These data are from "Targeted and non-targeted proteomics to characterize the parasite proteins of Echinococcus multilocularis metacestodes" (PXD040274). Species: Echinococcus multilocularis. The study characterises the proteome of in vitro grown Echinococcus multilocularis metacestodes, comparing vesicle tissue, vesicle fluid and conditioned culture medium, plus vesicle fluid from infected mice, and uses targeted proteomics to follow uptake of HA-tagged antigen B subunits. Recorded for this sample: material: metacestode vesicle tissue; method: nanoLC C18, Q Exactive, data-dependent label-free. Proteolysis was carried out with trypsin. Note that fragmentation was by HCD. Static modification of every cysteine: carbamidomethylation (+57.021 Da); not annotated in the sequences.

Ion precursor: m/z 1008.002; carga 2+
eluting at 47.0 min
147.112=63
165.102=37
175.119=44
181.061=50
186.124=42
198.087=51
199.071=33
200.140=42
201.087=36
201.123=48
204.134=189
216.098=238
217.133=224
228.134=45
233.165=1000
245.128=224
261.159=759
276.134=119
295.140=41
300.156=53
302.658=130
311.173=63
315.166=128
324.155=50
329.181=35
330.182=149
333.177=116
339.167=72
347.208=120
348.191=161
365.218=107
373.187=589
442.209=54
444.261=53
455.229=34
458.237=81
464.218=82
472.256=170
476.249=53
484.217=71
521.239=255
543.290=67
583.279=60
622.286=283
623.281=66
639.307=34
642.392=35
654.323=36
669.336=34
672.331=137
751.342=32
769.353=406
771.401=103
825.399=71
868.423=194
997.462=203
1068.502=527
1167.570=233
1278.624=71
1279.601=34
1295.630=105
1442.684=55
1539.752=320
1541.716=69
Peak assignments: 147.112 y1; 204.134 y2; 333.177 y3; 464.218 y4; 521.239 y5; 622.286 y6; 769.353 y7; 868.423 y8; 997.462 y9; 1068.502 y10; 1167.570 y11; 1295.630 y12; 1442.684 y13; 1539.752 y14; 261.159 b2; 348.191 b3; 476.249 b4; 186.124 y2-H2O; 315.166 y3-H2O; 751.342 y7-H2O; 639.307 y12-H2O 2+; 825.399 y15-H2O 2+; 330.182 b3-H2O; 458.237 b4-H2O; 233.165 a2; 198.087 SQ-H2O internal; 200.140 QV-CO internal; 201.087 AE internal; 201.123 LS internal; 216.098 SQ internal; 217.133 PF-CO internal; 228.134 QV internal; 245.128 PF internal; 276.134 FQ internal; 300.156 VAE internal; 311.173 LSQ-H2O internal; 329.181 LSQ internal; 373.187 QPF internal; 472.256 PFQV internal; 543.290 PFQVA internal; 672.331 PFQVAE internal
Matches:
1. FLSQPFQVAEVFTGMEGK: 0.99
Share of listed intensity explained: 85%; Bonds covered: 16 of 17; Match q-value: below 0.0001; From protein: ATP synthase subunit beta (EmuJ_000752000, A0A068YCF1); Precursor neutral mass: 2013.989 Da; Residues whose order the peaks leave open: F1-L2